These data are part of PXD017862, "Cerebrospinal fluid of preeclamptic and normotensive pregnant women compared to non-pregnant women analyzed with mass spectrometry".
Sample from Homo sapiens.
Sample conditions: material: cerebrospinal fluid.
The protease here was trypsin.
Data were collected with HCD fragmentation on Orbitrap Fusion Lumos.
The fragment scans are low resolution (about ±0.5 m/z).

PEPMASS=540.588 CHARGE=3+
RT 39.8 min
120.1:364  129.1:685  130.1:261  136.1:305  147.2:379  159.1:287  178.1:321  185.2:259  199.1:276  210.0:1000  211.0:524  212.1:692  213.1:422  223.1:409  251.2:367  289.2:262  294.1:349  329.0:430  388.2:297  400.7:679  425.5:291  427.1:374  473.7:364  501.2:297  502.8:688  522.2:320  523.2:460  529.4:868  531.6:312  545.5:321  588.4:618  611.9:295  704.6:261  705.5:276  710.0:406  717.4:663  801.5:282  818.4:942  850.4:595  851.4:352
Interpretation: SLRSDDTAVYYCAR [20%]; or VDNSSLTGESEPQTR [10%]
More than one peptide fits the precursor and some of the fragments.
Neutral mass: 1618.742 Da
Interpreted peaks (best match): 136.1 is imm. Y; 388.2 is b7++; 473.7 is y8++ or b9++; 531.6 is y9++